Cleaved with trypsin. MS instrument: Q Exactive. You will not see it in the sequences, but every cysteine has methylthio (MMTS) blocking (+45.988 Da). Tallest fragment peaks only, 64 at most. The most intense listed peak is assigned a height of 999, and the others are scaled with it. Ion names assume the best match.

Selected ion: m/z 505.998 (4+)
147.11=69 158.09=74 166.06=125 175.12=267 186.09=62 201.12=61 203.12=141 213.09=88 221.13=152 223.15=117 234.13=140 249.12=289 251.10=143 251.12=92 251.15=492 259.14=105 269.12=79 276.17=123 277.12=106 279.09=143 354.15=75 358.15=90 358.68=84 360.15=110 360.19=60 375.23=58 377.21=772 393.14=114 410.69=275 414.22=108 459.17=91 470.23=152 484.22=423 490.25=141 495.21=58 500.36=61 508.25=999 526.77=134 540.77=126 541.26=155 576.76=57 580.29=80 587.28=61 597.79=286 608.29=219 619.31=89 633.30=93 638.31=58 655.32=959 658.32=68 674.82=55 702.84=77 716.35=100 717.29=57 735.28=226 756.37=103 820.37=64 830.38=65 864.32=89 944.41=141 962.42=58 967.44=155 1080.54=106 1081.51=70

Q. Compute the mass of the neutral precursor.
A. (m/z − 1.00728) × 4 = 2019.963 Da.

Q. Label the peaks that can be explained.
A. 158.09 = y1-NH3, 175.12 = y1, 213.09 = internal-PD, 221.13 = internal-TF-CO, 223.15 = a2, 249.12 = internal-TF, 251.15 = b2, 259.14 = y2-NH3, 276.17 = y2, 358.15 = internal-HYG, 360.19 = y3-NH3, 377.21 = y3, 410.69 = b7^2, 414.22 = b3, 484.22 = b8^2, 490.25 = y4-H2O, 495.21 = internal-HYGH, 508.25 = y4, 540.77 = b9^2, 580.29 = a5, 587.28 = internal-PDFIN, 597.79 = b10^2, 608.29 = b5, 633.30 = b11^2, 655.32 = y5, 658.32 = internal-PDFINA, 674.82 = b12-H2O^2, 756.37 = y6, 820.37 = b7, 967.44 = b8, 1080.54 = b9

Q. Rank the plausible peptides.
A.
1) LHYGHPDFINATFMTTR (99%)

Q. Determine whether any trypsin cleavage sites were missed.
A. Count: 0.

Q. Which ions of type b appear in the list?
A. b2, b3, b5, b7, b8, b9, b10 and b11.

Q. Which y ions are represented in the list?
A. y1, y2, y3, y4, y5 and y6.